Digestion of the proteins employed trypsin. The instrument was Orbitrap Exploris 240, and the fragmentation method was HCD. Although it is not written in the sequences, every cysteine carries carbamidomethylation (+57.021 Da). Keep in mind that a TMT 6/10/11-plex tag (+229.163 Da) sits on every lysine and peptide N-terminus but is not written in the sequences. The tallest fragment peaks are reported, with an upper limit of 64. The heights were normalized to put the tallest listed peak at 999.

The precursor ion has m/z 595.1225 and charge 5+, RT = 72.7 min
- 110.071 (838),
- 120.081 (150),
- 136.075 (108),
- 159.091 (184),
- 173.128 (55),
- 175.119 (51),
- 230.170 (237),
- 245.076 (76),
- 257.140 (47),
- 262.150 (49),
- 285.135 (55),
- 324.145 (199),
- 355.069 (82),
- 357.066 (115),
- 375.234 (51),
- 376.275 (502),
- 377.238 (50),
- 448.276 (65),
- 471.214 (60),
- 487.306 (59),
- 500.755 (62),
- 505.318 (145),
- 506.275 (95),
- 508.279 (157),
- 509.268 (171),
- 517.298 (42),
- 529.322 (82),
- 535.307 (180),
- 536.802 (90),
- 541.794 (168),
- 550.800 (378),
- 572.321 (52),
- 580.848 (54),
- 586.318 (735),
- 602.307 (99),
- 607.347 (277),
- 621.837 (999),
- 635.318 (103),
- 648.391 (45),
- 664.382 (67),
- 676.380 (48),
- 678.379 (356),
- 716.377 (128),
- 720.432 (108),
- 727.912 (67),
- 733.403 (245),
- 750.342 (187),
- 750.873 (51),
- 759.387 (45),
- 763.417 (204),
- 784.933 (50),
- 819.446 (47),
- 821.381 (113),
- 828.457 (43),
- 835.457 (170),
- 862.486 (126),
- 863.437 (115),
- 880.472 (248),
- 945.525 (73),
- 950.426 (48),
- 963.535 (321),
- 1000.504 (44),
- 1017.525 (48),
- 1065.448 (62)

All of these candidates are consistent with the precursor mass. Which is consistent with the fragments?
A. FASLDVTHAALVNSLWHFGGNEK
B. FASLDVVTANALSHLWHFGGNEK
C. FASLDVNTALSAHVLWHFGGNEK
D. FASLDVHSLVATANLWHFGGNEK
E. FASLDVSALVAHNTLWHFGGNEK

Option: A; peptide: FASLDVTHAALVNSLWHFGGNEK.

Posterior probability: 0.99
Peaks accounted for: 110.071 is Imm-H; 120.081 is Imm-F; 159.091 is Imm-W; 230.170 is whole tag; 257.140 is internal-HF-CO; 285.135 is internal-HF; 324.145 is internal-WH; 376.275 is y1; 377.238 is b1; 448.276 is b2; 471.214 is internal-WHF; 487.306 is y2-H2O; 500.755 is y7-NH3 2+; 505.318 is y2; 509.268 is y7 2+; 517.298 is b3-H2O; 535.307 is b3; 541.794 is b8-H2O 2+; 550.800 is b8 2+; 586.318 is b9 2+; 602.307 is y8 2+; 621.837 is b10 2+; 648.391 is b4; 676.380 is y4; 678.379 is b11 2+; 716.377 is y5-NH3; 727.912 is b12 2+; 733.403 is y5; 750.873 is y11-NH3 2+; 759.387 is y11 2+; 763.417 is b5; 784.933 is b13 2+; 819.446 is b14-H2O 2+; 828.457 is b14 2+; 862.486 is b6; 863.437 is y6-NH3; 880.472 is y6; 945.525 is b7-H2O; 963.535 is b7; 1000.504 is y7-NH3; 1017.525 is y7
Probable co-eluting peptide: MFVLDEADEMLSR, charge 3, m/z 595.63; its peaks: 175.119 is y1; 262.150 is y2; 375.234 is y3; 506.275 is y4; 508.279 is b2; 607.347 is b3; 635.318 is y5; 720.432 is b4; 750.342 is y6; 821.381 is y7; 835.457 is b5; 950.426 is y8; 1065.448 is y9